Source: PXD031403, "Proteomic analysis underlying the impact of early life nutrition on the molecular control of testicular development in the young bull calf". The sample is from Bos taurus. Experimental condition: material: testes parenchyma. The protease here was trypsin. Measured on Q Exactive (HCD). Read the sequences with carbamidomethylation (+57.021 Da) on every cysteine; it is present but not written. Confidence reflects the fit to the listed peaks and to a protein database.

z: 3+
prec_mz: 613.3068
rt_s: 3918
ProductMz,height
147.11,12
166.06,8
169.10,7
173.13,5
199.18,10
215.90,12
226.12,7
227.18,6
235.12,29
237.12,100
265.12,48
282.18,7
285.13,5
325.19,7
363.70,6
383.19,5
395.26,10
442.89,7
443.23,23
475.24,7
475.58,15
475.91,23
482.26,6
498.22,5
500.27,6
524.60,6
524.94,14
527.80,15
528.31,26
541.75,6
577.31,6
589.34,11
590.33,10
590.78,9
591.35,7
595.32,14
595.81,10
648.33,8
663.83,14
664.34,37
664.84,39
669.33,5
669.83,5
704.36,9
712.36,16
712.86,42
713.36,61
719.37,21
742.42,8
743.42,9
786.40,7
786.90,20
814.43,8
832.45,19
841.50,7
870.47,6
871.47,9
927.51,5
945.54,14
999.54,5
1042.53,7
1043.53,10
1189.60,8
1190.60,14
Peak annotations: none
What it could be: none found